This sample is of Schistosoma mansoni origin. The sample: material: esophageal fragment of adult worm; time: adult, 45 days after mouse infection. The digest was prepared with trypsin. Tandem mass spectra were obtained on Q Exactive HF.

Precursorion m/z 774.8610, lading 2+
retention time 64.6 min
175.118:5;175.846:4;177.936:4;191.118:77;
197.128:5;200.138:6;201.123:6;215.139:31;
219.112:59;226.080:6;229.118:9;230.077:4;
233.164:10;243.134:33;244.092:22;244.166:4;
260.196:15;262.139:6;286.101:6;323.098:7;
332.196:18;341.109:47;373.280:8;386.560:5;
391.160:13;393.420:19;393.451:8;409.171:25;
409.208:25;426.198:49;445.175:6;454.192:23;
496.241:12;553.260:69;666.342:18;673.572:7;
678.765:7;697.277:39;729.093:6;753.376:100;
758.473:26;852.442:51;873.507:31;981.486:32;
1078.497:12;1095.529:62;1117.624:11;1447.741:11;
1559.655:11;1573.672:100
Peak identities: 201.123 is int(SI); 226.080 is int(NE-H2O); 229.118 is int(EV); 230.077 is int(DN); 244.092 is int(NE); 262.139 is y_2; 323.098 is b_3-H2O; 341.109 is b_3; 409.208 is y_3; 426.198 is a_4; 454.192 is b_4; 496.241 is y_4; 553.260 is y_5; 666.342 is y_6; 697.277 is b_6; 753.376 is y_7; 852.442 is y_8; 981.486 is y_9; 1078.497 is y_10-NH3; 1095.529 is y_10
ID: [Gln->pyro-Glu]-QDNINEVSIGSFDK
P(correct): 99%
Matched intensity: 51%
Cleavages seen: 10 of 13
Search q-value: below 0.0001
Protein match: Large ribosomal subunit protein eL6 (A0A5K4FBP0)
Precursor neutral mass: 1547.707 Da
Order not shown by the fragments: Q1-N3, D13-K14
Probable co-eluting peptide: AFLEIDADSNEMIDKQELIK/3 at m/z 774.72, with 219.112 is b_2; 260.196 is y_2; 332.196 is b_3; 373.280 is y_3; 758.473 is y_6; 873.507 is y_7; 1117.624 is y_9; 1447.741 is y_12